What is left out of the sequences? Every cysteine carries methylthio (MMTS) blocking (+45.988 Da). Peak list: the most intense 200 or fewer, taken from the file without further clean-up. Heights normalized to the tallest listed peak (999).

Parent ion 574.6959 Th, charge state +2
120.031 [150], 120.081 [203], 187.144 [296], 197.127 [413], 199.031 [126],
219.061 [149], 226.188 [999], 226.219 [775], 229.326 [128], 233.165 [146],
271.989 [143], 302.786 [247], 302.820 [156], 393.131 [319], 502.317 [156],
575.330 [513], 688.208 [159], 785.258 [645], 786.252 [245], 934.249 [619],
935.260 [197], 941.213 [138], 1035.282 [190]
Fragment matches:
m/z 187.14: a2
m/z 197.13: b2-H2O
m/z 393.13: y6^2+
m/z 688.21: y5
m/z 785.26: y6
m/z 934.25: y7
m/z 935.26: y7 isotope
m/z 1035.28: y8
Top candidate: LTCPCCNTR (prob. 0.99)
Modified residues: only the fixed ones | Elemental formula: C41H73N13O13S6 | Monoisotopic mass: 1147.3775 Da | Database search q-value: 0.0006 | Protein match: E3 ubiquitin-protein ligase BRE1B (RNF40, O75150) | Protein's organism: Homo sapiens | Neutral mass: 1147.377 Da | Residues the ladder does not order: C5-R9

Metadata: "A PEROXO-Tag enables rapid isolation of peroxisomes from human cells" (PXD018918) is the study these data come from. organism=Homo sapiens. Experimental condition: strain: HEK293T; material: whole-cell lysate; extract: none (whole-cell digest); pool: Control-PEROXO and HA-PEROXO cells combined, high pH fractionated. The proteins were cleaved with trypsin. The peptides were measured on Q Exactive HF-X.